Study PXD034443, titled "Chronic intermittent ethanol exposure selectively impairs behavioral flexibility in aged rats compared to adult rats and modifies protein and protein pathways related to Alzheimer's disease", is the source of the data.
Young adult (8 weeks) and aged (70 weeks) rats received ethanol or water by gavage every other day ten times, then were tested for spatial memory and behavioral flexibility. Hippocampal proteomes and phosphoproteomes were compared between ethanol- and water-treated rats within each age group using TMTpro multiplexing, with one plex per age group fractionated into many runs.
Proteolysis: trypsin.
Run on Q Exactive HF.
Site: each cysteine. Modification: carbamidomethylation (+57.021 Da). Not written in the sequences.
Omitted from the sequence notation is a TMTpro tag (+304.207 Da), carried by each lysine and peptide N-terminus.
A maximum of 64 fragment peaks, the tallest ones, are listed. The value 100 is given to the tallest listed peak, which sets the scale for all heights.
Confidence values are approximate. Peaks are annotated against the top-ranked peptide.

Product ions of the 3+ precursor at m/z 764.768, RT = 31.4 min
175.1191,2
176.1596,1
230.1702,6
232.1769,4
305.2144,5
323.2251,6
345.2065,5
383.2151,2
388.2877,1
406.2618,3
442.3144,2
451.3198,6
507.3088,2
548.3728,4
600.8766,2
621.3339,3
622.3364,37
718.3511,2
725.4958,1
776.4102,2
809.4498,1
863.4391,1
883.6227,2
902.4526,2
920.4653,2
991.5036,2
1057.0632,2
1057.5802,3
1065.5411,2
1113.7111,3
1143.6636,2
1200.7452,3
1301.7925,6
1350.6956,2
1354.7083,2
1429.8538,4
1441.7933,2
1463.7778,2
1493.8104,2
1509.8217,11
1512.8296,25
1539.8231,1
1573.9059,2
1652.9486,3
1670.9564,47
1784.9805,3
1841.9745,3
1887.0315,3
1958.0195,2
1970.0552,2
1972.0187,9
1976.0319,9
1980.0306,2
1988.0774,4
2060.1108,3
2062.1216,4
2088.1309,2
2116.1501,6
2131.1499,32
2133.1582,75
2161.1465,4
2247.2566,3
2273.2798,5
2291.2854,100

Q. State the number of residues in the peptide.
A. Number of residues: 14.

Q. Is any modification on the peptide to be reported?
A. No, there is none to report.

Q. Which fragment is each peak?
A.
451.3198: y1 +K
883.6227: y2 +K
442.3144: y2^2
1113.7111: y4 +TE
1200.7452: y5 +S
600.8766: y5^2
1301.7925: y6 +T
1429.8538: y8 +GA
1573.9059: y10 +GS
1670.9564: y11 +P
1887.0315: y13 +TD
406.2618: b1 +T
507.3088: b2 +T
622.3364: b3 +D
776.4102: b5 +PG
863.4391: b6 +S
920.4653: b7 +G
991.5036: b8 +A
1841.9745: b13
1652.9486: y11-H2O
902.4526: b7-H2O
305.2144: whole tag

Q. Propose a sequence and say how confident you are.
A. TTDPGSGATSTEKK
Certainty: very high

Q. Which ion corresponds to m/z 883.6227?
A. Identity of m/z 883.6227: y2 - the last 2 residues (KK), charge 1+.

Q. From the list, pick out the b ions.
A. b1, b2, b3, b5, b6, b7, b8 and b13.